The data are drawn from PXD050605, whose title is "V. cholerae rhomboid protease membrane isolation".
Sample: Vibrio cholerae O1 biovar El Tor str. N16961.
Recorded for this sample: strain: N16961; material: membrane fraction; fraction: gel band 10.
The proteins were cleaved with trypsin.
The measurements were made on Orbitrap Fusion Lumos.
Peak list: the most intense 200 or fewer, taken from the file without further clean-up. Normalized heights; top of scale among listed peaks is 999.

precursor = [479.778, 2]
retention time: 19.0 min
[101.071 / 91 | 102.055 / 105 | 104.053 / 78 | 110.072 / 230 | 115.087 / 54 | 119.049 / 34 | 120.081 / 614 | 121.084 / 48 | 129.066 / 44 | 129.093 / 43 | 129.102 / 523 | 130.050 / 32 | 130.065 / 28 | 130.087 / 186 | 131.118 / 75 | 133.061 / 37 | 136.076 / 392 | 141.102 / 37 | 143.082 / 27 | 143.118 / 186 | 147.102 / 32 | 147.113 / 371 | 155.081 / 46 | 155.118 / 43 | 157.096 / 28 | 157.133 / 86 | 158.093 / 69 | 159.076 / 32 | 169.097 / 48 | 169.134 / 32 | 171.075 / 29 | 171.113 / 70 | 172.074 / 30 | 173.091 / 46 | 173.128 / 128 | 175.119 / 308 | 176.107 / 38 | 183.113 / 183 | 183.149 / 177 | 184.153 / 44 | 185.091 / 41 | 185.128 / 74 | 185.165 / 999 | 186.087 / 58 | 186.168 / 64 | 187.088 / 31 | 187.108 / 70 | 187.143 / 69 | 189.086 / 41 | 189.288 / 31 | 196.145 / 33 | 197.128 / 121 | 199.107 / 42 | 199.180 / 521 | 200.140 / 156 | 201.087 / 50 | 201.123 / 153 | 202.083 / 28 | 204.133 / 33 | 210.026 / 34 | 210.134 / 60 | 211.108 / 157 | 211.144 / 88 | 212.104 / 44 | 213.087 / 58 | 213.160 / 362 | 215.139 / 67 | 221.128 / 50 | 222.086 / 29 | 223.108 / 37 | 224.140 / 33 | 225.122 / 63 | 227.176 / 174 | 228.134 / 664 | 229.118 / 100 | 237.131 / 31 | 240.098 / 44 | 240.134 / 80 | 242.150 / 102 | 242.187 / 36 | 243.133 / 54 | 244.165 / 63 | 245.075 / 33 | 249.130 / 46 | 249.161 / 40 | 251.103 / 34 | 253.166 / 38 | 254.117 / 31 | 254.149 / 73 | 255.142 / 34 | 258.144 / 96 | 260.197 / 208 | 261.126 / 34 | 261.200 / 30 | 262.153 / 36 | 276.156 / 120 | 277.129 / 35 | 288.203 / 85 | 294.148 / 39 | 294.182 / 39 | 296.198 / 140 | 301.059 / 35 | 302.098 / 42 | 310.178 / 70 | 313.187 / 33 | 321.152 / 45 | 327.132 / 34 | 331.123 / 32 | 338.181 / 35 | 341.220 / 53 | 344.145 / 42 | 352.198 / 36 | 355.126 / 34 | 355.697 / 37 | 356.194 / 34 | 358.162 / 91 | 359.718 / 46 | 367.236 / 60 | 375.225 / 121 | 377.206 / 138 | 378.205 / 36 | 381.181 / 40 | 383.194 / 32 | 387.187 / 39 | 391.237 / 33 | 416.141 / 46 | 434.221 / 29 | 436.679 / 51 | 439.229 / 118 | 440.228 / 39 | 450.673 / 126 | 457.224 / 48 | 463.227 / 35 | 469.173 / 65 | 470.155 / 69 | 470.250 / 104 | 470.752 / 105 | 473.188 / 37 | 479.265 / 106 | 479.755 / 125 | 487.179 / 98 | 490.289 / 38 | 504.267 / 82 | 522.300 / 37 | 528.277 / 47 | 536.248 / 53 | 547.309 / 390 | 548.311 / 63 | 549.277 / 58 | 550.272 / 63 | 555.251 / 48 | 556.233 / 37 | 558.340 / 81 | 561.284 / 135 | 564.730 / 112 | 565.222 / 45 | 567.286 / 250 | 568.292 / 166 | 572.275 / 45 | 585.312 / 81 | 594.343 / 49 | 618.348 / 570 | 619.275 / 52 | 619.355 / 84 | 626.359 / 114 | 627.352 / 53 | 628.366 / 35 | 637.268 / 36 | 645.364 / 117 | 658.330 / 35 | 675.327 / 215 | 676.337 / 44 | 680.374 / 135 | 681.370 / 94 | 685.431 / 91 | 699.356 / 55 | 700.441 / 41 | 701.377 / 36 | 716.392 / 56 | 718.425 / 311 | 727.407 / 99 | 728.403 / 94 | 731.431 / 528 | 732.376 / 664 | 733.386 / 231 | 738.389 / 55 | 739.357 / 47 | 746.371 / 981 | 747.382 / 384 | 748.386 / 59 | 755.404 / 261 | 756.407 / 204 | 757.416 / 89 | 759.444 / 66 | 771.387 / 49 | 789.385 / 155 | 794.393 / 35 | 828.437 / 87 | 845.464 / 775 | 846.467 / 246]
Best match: INIAGLTEK (confidence 0.90)
Mods: none; Calculated mass: 957.5495 Da; Intensity explained: 19%; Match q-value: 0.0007; Neutral mass: 957.541 Da; Stretches of unproven order: I1-N2
Peaks accounted for: 228.134 is b_2+, 618.348 is y_6+, 731.431 is y_7+, 129.102 is y_1-H2O+, 547.309 is y_5+, 147.113 is y_1+, 130.087 is y_1-NH3+, 211.108 is b_2-NH3+, 200.140 is a_2+, 377.206 is y_3+, 276.156 is y_2+, 102.055 is immonium E, 242.150 is IAG internal, 258.144 is y_2-H2O+, 619.355 is y_6+ iso1, 548.311 is y_5+ iso1, 341.220 is b_3+, 490.289 is y_4+, 356.194 is NIAG internal